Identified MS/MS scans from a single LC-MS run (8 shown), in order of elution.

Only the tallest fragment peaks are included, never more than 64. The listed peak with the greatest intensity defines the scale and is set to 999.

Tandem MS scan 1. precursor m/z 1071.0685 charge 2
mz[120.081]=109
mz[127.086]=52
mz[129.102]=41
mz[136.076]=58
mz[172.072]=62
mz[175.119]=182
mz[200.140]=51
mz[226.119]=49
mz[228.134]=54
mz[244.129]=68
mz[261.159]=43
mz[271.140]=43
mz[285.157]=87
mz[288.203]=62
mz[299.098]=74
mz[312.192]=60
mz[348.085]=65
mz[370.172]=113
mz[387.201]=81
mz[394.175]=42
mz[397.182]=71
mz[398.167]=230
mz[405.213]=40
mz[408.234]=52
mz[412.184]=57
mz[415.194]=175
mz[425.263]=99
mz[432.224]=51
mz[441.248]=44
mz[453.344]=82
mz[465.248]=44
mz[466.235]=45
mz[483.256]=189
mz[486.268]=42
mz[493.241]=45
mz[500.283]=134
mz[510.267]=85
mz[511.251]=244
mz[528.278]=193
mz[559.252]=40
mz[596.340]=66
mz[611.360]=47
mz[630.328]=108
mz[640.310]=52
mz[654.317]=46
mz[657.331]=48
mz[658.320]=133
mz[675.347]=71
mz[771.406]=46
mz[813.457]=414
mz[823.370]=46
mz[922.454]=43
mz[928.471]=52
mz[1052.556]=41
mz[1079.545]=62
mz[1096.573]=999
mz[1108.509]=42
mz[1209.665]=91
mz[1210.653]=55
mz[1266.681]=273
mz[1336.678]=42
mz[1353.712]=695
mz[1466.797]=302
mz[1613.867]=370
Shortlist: {"SGVGNIFISGLPADTTSVHLR": "99%"}
Ions assigned: [(120.081, "imm(F)"), (172.072, "int GN"), (175.119, "y(1)"), (200.140, "int NI-CO"), (226.119, "b(3)-H2O"), (228.134, "int NI"), (244.129, "b(3)"), (261.159, "int IF"), (271.140, "int VGN"), (285.157, "int GNI"), (288.203, "y(2)"), (387.201, "a(5)"), (397.182, "b(5)-H2O"), (398.167, "b(5)-NH3"), (405.213, "int FISG"), (408.234, "y(3)-NH3"), (415.194, "b(5)"), (425.263, "y(3)"), (432.224, "int GNIF"), (500.283, "a(6)"), (510.267, "b(6)-H2O"), (511.251, "b(6)-NH3"), (528.278, "b(6)"), (611.360, "y(5)"), (657.331, "b(7)-H2O"), (658.320, "b(7)-NH3"), (675.347, "b(7)"), (771.406, "b(8)-NH3"), (813.457, "y(7)"), (1079.545, "y(10)-NH3"), (1096.573, "y(10)"), (1209.665, "y(11)"), (1266.681, "y(12)"), (1336.678, "y(13)-NH3"), (1353.712, "y(13)"), (1466.797, "y(14)"), (1613.867, "y(15)")]

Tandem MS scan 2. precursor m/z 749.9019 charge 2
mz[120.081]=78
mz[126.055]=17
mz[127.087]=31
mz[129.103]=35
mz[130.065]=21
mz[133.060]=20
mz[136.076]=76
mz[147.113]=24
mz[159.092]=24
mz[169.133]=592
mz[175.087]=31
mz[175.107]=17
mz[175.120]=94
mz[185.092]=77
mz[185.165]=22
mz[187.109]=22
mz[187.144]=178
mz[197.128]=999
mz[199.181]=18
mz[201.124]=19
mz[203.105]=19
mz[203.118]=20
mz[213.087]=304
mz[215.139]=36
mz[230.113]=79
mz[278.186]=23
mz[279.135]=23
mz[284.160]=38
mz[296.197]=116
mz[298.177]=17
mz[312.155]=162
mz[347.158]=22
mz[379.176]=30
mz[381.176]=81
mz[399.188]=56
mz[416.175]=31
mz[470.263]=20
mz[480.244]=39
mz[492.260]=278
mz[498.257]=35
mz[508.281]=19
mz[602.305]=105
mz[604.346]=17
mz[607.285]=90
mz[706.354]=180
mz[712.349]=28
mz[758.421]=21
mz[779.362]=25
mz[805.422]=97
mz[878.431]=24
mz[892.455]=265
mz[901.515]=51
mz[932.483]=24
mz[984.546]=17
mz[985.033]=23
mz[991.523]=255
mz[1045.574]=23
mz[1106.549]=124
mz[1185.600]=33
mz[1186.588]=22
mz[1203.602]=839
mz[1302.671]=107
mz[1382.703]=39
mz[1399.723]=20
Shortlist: {"VPVPDVSVVDLTCR": "90%"}
Ions assigned: [(169.133, "a(2)"), (175.120, "y(1)"), (185.092, "int PD-CO"), (187.109, "int VS"), (187.144, "int LT-CO"), (197.128, "b(2)"), (213.087, "int PD"), (215.139, "int LT"), (278.186, "b(3)-H2O"), (296.197, "b(3)"), (312.155, "int VPD"), (379.176, "y(3)"), (399.188, "int PDVS"), (492.260, "y(4)"), (498.257, "int PDVSV"), (508.281, "b(5)"), (602.305, "y(11) 2+"), (607.285, "y(5)"), (706.354, "y(6)"), (805.422, "y(7)"), (892.455, "y(8)"), (991.523, "y(9)"), (1106.549, "y(10)"), (1185.600, "y(11)-H2O"), (1203.602, "y(11)"), (1302.671, "y(12)"), (1382.703, "y(13)-NH3"), (1399.723, "y(13)")]

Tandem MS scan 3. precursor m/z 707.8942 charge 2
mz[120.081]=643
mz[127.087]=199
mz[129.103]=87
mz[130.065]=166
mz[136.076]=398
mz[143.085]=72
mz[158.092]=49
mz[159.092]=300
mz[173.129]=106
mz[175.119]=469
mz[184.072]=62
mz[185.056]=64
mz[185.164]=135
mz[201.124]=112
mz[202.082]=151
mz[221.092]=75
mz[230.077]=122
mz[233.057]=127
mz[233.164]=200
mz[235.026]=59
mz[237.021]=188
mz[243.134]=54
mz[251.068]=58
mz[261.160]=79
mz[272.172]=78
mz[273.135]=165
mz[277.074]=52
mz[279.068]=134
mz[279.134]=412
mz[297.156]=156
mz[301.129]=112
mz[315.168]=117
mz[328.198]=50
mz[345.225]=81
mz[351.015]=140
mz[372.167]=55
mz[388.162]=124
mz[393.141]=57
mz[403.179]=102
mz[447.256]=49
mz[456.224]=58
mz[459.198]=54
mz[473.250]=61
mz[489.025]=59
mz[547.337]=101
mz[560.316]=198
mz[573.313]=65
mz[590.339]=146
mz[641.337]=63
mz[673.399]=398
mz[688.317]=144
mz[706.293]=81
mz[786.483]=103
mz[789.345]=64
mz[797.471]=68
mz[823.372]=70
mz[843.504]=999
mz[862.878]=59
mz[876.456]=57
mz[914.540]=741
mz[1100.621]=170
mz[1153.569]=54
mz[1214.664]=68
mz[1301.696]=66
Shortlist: {"ISNWAGILSQGLR": "99%"}
Ions assigned: [(158.092, "y(1)-NH3"), (159.092, "imm(W)"), (173.129, "a(2)"), (175.119, "y(1)"), (184.072, "int SN-H2O"), (201.124, "b(2)"), (202.082, "int SN"), (273.135, "int NW-CO"), (297.156, "b(3)-H2O"), (301.129, "int NW"), (315.168, "b(3)"), (328.198, "y(3)-NH3"), (345.225, "y(3)"), (372.167, "int NWA"), (388.162, "int SNW"), (459.198, "int SNWA"), (560.316, "y(5)"), (673.399, "y(6)"), (786.483, "y(7)"), (843.504, "y(8)"), (914.540, "y(9)"), (1100.621, "y(10)"), (1214.664, "y(11)"), (1301.696, "y(12)")]

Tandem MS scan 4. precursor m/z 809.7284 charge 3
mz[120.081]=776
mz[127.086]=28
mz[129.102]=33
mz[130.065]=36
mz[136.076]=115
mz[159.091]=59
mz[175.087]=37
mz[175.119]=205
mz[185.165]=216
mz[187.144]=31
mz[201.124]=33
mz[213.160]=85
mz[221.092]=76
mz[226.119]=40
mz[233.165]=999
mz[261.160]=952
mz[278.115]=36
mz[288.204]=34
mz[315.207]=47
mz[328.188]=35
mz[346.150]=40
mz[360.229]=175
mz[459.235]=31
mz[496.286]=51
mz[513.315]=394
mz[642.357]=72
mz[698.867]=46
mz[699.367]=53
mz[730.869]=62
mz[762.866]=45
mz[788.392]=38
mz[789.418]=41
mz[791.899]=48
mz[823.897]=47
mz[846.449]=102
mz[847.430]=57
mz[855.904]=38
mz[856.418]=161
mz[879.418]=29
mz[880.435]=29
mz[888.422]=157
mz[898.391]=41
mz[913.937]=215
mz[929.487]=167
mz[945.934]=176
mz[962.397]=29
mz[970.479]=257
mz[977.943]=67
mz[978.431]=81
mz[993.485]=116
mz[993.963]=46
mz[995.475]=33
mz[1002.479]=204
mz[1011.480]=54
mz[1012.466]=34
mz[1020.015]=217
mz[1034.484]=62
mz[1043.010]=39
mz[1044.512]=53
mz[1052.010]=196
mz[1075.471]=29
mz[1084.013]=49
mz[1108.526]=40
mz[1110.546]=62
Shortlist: {"FLVLDEADRM[Oxidation]LDM[Oxidation]GFEPQIR": "99%"}
Ions assigned: [(120.081, "imm(F)"), (175.119, "y(1)"), (185.165, "int LV-CO"), (213.160, "int LV"), (226.119, "int PQ"), (233.165, "a(2)"), (261.160, "b(2)"), (288.204, "y(2)"), (328.188, "int VLD"), (360.229, "b(3)"), (496.286, "y(4)-NH3"), (513.315, "y(4)"), (642.357, "y(5)"), (699.367, "b(6)-H2O"), (730.869, "y(12)-CH4SO 2+"), (762.866, "y(12) 2+"), (788.392, "parent-CH4SO 3+"), (789.418, "y(6)"), (823.897, "y(14)-CH4SO 2+"), (846.449, "y(7)"), (855.904, "y(14) 2+"), (929.487, "y(8)-CH4SO"), (945.934, "y(16)-CH4SO 2+"), (977.943, "y(16) 2+"), (993.485, "y(8)"), (1002.479, "y(17)-CH4SO 2+"), (1034.484, "y(17) 2+"), (1044.512, "y(9)-CH4SO"), (1052.010, "y(18)-CH4SO 2+"), (1084.013, "y(18) 2+")]

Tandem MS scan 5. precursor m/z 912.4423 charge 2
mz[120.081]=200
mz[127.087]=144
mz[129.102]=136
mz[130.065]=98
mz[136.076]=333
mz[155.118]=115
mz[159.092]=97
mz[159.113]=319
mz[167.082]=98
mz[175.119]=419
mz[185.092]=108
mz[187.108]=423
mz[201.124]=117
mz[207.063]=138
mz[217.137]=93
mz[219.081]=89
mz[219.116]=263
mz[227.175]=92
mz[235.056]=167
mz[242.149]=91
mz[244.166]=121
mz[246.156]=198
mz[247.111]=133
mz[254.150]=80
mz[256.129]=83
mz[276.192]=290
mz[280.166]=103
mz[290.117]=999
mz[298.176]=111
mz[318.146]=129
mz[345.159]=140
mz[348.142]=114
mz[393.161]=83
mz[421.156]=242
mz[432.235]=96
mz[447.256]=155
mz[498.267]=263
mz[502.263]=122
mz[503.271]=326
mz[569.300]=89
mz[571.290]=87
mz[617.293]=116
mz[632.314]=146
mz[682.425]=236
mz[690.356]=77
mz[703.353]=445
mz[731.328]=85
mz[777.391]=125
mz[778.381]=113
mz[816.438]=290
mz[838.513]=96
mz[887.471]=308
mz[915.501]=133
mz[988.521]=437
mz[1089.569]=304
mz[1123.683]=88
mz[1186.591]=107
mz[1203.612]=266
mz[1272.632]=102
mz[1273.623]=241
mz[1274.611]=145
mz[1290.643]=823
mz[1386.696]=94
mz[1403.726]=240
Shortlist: {"SVCMLSNTTAIAEAWAR": "90%"}
Ions assigned: [(159.092, "imm(W)"), (159.113, "a(2)"), (175.119, "y(1)"), (187.108, "b(2)"), (201.124, "int LS"), (207.063, "int CM-CO"), (235.056, "int CM"), (246.156, "y(2)"), (290.117, "b(3)"), (348.142, "int CML"), (393.161, "a(4)"), (421.156, "b(4)"), (432.235, "y(3)"), (503.271, "y(4)"), (632.314, "y(5)"), (703.353, "y(6)"), (816.438, "y(7)"), (887.471, "y(8)"), (988.521, "y(9)"), (1089.569, "y(10)"), (1186.591, "y(11)-NH3"), (1203.612, "y(11)"), (1272.632, "y(12)-H2O"), (1273.623, "y(12)-NH3"), (1290.643, "y(12)"), (1386.696, "y(13)-NH3"), (1403.726, "y(13)")]

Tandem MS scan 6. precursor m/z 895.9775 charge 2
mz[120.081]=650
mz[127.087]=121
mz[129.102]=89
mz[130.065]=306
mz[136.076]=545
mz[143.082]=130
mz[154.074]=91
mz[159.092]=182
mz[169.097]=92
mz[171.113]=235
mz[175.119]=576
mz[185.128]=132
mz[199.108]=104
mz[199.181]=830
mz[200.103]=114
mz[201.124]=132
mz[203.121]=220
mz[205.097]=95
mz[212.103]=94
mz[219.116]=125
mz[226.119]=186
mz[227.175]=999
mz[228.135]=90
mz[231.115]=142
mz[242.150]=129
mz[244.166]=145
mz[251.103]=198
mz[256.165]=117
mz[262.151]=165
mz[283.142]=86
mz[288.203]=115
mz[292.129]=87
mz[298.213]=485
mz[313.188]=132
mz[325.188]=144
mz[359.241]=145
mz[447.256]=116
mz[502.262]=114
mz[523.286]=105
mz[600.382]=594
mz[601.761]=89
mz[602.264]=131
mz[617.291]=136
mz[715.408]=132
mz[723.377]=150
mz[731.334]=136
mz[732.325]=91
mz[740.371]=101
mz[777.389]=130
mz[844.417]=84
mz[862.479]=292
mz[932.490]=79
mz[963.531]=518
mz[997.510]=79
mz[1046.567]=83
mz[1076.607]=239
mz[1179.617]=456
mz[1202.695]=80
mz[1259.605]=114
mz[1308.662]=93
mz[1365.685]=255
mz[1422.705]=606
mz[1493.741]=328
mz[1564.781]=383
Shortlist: {"ILAAGGECLTFDQLALR": "90%"}
Ions assigned: [(120.081, "imm(F)"), (143.082, "int AA"), (175.119, "y(1)"), (185.128, "int LA"), (199.181, "a(2)"), (200.103, "int AAG"), (227.175, "b(2)"), (242.150, "int QL"), (256.165, "int LAA"), (288.203, "y(2)"), (298.213, "b(3)"), (313.188, "int QLA"), (359.241, "y(3)"), (600.382, "y(5)"), (715.408, "y(6)"), (862.479, "y(7)"), (963.531, "y(8)"), (1076.607, "y(9)"), (1179.617, "y(10)"), (1308.662, "y(11)"), (1365.685, "y(12)"), (1422.705, "y(13)"), (1493.741, "y(14)"), (1564.781, "y(15)")]

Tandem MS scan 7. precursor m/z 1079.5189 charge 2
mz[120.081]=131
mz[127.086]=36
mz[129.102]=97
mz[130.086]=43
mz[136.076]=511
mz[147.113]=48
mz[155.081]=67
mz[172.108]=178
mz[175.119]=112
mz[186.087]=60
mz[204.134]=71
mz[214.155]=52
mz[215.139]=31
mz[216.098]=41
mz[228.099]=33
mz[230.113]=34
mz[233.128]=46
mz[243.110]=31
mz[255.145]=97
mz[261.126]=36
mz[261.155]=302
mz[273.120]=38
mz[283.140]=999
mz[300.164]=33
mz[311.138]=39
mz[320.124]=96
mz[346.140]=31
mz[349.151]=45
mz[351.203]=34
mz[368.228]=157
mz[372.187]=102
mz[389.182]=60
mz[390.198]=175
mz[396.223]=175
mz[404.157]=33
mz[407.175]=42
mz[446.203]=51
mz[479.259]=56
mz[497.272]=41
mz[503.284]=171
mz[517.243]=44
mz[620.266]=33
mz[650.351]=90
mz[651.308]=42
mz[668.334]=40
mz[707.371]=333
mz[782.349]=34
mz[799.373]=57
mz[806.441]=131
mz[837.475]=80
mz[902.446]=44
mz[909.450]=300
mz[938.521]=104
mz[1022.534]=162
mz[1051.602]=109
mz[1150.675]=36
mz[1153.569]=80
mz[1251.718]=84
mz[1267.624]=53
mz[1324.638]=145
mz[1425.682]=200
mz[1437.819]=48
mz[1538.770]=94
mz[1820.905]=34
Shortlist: {"SSYPGQITGNMICVGFLEGGK": "90%"}
Ions assigned: [(120.081, "imm(F)"), (127.086, "int PG-CO"), (129.102, "y(1)-H2O"), (130.086, "y(1)-NH3"), (136.076, "imm(Y)"), (147.113, "y(1)"), (155.081, "int PG"), (186.087, "int GQ"), (204.134, "y(2)"), (215.139, "int IT"), (261.155, "y(3)"), (273.120, "int TGN"), (283.140, "int PGQ"), (320.124, "b(3)-H2O"), (372.187, "y(4)-H2O"), (390.198, "y(4)"), (396.223, "int PGQI"), (404.157, "int TGNM"), (407.175, "int CVGF"), (446.203, "int YPGQ"), (497.272, "int PGQIT"), (503.284, "y(5)"), (620.266, "b(6)"), (650.351, "y(6)"), (707.371, "y(7)"), (806.441, "y(8)"), (902.446, "y(18)-NH3 2+"), (909.450, "y(9)"), (1022.534, "y(10)"), (1153.569, "y(11)"), (1267.624, "y(12)"), (1324.638, "y(13)"), (1425.682, "y(14)"), (1538.770, "y(15)"), (1820.905, "y(18)")]

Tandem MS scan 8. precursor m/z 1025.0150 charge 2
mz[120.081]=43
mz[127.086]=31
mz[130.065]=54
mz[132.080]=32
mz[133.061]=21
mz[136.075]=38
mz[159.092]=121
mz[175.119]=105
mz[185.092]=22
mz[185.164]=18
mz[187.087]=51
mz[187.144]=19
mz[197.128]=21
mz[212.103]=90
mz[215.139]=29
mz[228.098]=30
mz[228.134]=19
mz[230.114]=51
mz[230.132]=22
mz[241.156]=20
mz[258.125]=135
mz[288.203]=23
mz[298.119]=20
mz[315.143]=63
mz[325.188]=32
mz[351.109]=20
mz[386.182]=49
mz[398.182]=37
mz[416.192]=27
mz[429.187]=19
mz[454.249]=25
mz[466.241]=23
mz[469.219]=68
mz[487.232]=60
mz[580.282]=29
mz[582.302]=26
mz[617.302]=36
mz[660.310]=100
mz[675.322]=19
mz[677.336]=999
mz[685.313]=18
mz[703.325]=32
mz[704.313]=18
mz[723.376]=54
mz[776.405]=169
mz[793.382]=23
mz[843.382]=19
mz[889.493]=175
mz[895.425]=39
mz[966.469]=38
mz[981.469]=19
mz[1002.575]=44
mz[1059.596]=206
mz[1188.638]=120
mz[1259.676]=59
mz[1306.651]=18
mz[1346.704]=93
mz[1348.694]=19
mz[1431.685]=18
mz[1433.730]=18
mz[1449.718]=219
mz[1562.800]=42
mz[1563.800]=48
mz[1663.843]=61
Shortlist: {"AWQTLCSAEGILVPGGFGSR": "90%"}
Ions assigned: [(120.081, "imm(F)"), (159.092, "imm(W)"), (175.119, "y(1)"), (187.144, "int TL-CO"), (197.128, "int VP"), (212.103, "int PGG"), (215.139, "int TL"), (230.114, "int QT"), (230.132, "a(2)"), (258.125, "b(2)"), (315.143, "int WQ"), (386.182, "b(3)"), (398.182, "int WQT-H2O"), (416.192, "int WQT"), (466.241, "y(4)"), (469.219, "b(4)-H2O"), (487.232, "b(4)"), (580.282, "y(6)"), (582.302, "b(5)-H2O"), (660.310, "y(7)-NH3"), (677.336, "y(7)"), (685.313, "b(6)-H2O"), (703.325, "b(6)"), (776.405, "y(8)"), (843.382, "b(8)-H2O"), (889.493, "y(9)"), (1002.575, "y(10)"), (1059.596, "y(11)"), (1188.638, "y(12)"), (1259.676, "y(13)"), (1346.704, "y(14)"), (1449.718, "y(15)"), (1562.800, "y(16)"), (1563.800, "y(16) isotope"), (1663.843, "y(17)")]

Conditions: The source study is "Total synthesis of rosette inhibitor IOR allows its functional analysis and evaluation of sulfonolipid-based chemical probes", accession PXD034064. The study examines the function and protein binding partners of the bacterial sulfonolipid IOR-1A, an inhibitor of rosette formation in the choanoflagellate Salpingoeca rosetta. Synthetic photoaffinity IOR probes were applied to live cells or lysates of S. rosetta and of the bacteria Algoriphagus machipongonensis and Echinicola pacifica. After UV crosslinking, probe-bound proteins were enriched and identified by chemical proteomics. Proteins were subjected to digestion with trypsin.